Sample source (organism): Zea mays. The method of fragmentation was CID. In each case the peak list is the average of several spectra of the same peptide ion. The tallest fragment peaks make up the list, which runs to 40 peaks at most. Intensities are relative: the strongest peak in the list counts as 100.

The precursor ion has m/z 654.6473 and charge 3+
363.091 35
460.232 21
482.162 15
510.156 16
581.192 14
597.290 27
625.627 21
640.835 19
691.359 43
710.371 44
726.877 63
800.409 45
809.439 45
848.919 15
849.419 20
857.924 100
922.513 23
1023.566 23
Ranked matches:
* SC[+57.0215]DFATEQTLVLHSPEK, probability 99%
Modifications: carbamidomethylation on C2; Elemental formula: C84H132N22O30S; Calculated mass: 1960.9200 Da; Stretches of unproven order: E7-Q8, S14-K17
Ion assignments:
363.091 35 b3+
460.232 21 y4+
482.162 15 a4+
510.156 16 b4+
581.192 14 b5+
597.290 27 y5+
625.627 21 y16+++
640.835 19 y11++
691.359 43 y12++
710.371 44 y6+
726.877 63 y13++
800.409 45 y14++
809.439 45 y7+
848.919 15 y15-H2O++
849.419 20 y15-H2O++ isotope
857.924 100 y15++
922.513 23 y8+
1023.566 23 y9+